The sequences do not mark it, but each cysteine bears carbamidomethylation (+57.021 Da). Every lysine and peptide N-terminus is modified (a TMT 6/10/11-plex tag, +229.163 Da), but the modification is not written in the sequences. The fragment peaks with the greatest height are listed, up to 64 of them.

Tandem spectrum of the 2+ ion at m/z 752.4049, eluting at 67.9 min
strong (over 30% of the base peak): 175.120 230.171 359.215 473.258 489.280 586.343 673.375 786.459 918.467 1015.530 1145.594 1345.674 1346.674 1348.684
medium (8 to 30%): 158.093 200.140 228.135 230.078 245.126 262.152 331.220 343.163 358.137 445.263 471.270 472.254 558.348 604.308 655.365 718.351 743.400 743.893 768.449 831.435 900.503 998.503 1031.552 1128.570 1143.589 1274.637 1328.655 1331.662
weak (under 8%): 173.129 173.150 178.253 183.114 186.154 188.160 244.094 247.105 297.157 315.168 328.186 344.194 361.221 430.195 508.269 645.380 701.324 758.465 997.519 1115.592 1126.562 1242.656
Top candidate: ENLSLNDQVSR
Probability correct: 0.99
PTMs: only the fixed ones; Elemental formula: C59[13C]4H107N18[15N]O23; Error: +4.0 ppm; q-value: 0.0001; Source protein: Propeptide PepSY amd peptidase M4 (Dhaf_1316, B8G254); Position in protein: 652-662; Taxon: Desulfitobacterium hafniense; Precursor neutral mass: 1502.795 Da
Annotated peaks: y1-NH3 at 158.093, y1 at 175.120, int. NL-CO at 200.140, int. NL at 228.135, int. ND at 230.078, tag ion at 230.171, int. DQ at 244.094, y2-NH3 at 245.126, y2 at 262.152, int. NLS-H2O at 297.157, int. NLS at 315.168, a1 at 331.220, int. LND at 343.163, y3-NH3 at 344.194, int. NDQ at 358.137, b1 at 359.215, y3 at 361.221, int. SLND at 430.195, a2 at 445.263, y4-H2O at 471.270, y4-NH3 at 472.254, b2 at 473.258, y4 at 489.280, a3 at 558.348, b3 at 586.343, y5 at 604.308, a4 at 645.380, b4-H2O at 655.365, b4 at 673.375, y6-NH3 at 701.324, y6 at 718.351, parent-H2O^2 at 743.400, parent-NH3^2 at 743.893, a5 at 758.465, b5-H2O at 768.449, b5 at 786.459, y7 at 831.435, b6 at 900.503, y8 at 918.467, b7-H2O at 997.519, b7-NH3 at 998.503, b7 at 1015.530, y9 at 1031.552, a8 at 1115.592, b8-NH3 at 1126.562, y10-NH3 at 1128.570, b8 at 1143.589, y10 at 1145.594, b9 at 1242.656

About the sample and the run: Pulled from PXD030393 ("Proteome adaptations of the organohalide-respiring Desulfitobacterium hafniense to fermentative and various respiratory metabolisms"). The analysed material came from Desulfitobacterium hafniense DCB-2. Sample conditions: strain: DCB-2; material: cells; extract: OFF-Gel peptide fraction; fraction: 01. Enzyme used for proteolysis: trypsin. Peptides were fragmented with HCD and the spectra were recorded on Orbitrap Fusion Lumos.